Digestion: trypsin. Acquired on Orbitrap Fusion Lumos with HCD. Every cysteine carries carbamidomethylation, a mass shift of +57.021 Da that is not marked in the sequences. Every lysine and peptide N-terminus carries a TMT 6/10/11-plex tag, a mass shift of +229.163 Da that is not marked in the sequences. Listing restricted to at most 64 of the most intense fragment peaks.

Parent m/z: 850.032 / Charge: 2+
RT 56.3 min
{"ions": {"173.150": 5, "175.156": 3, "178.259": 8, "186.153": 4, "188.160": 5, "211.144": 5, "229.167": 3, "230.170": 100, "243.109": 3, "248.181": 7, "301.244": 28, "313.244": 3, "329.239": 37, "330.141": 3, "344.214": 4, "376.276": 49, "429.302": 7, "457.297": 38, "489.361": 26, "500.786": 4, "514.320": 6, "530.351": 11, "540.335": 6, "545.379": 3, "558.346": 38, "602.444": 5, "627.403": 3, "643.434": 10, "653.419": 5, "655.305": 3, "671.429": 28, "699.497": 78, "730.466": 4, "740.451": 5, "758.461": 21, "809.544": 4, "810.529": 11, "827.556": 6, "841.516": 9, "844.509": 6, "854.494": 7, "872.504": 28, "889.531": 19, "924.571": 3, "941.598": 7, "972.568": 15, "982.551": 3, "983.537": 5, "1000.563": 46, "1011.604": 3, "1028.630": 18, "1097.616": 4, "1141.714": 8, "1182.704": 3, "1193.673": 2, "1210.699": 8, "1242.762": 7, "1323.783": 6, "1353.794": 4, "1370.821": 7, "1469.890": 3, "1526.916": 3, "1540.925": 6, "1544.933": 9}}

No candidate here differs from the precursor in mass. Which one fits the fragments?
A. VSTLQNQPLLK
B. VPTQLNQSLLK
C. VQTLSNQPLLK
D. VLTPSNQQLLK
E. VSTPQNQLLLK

C, peptide VQTLSNQPLLK. Match counts for b and y ions: 14 for A, 8 for B, 20 for C, 8 for D and 8 for E.

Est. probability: 99%
Assigned peaks: PL internal (211.144), cleaved tag (230.170), NQ internal (243.109), a1 (301.244), b1 (329.239), SNQ internal (330.141), y1 (376.276), a2 (429.302), b2 (457.297), y2 (489.361), a3 (530.351), b3-18 (540.335), b3 (558.346), y3 (602.444), a4 (643.434), b4-18 (653.419), b4 (671.429), y4 (699.497), a5 (730.466), b5-18 (740.451), b5 (758.461), y5-17 (810.529), y5 (827.556), p-17^2+ (841.516), a6 (844.509), b6-18 (854.494), b6 (872.504), y6-17 (924.571), y6 (941.598), a7 (972.568), b7-18 (982.551), b7-17 (983.537), b7 (1000.563), y7-17 (1011.604), y7 (1028.630), b8 (1097.616), y8 (1141.714), a9 (1182.704), b9-17 (1193.673), b9 (1210.699), y9 (1242.762), b10 (1323.783), y10-17 (1353.794), y10 (1370.821)